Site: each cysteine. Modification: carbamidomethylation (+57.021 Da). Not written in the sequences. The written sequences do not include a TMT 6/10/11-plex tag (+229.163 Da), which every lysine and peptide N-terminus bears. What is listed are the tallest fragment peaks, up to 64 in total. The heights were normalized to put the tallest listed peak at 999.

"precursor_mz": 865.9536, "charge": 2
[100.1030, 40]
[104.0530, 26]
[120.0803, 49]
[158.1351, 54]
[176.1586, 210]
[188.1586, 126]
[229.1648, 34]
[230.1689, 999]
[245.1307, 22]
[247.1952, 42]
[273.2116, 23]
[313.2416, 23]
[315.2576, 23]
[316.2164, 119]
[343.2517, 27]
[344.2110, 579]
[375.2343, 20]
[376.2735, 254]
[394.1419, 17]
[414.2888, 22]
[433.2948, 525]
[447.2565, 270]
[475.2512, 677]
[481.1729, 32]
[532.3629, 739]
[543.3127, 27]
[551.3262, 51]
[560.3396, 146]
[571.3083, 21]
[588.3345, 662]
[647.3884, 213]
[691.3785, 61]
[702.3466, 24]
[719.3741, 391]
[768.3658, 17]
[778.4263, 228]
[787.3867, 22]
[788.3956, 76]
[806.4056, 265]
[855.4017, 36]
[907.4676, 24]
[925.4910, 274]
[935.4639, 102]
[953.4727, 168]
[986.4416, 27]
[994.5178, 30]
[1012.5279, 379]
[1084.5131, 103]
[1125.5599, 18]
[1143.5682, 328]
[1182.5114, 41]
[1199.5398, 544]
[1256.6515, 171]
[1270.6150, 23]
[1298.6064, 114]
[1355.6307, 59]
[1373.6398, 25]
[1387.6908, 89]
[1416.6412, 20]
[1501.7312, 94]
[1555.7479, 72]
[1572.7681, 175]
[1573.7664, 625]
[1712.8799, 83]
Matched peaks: {"imm(M)": 104.0530, "imm(F)": 120.0803, "tag ion": 230.1689, "internal-ML": 245.1307, "a1": 316.2164, "b1": 344.2110, "y1": 376.2735, "internal-FMD": 394.1419, "y2": 433.2948, "a2": 447.2565, "b2": 475.2512, "internal-SFMD": 481.1729, "y3": 532.3629, "a3": 560.3396, "b3-NH3": 571.3083, "b3": 588.3345, "y4": 647.3884, "a4": 691.3785, "b4-NH3": 702.3466, "b4": 719.3741, "y5": 778.4263, "b5-H2O": 788.3956, "b5": 806.4056, "y6": 925.4910, "b6-H2O": 935.4639, "b6": 953.4727, "y7-H2O": 994.5178, "y7": 1012.5279, "b7": 1084.5131, "y8-H2O": 1125.5599, "y8": 1143.5682, "b8-NH3": 1182.5114, "b8": 1199.5398, "y9": 1256.6515, "a9": 1270.6150, "b9": 1298.6064, "b10": 1355.6307, "y10": 1387.6908}
Assignment: NMLMSFMDVGK [0.99]
Modified residues: only the fixed ones; Monoisotopic mass: 1729.8971 Da; Precursor error: -2.6 ppm; Bond coverage: 10 of 10; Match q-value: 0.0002; Protein: ATP synthase subunit gamma (NEMVEDRAFT_v1g239595, A7RNI6); Location: 144-154; Species: Nematostella vectensis; Observed mass: 1729.893 Da; Order not shown by the fragments: none

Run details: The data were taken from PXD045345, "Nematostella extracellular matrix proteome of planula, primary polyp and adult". The sample was sourced from Nematostella vectensis. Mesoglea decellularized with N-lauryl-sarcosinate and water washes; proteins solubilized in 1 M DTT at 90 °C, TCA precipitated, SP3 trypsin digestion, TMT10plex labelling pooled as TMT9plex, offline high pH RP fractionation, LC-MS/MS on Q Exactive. The sample: material: decellularized mesoglea (extracellular matrix). Protease used: trypsin. Which instrument? Q Exactive.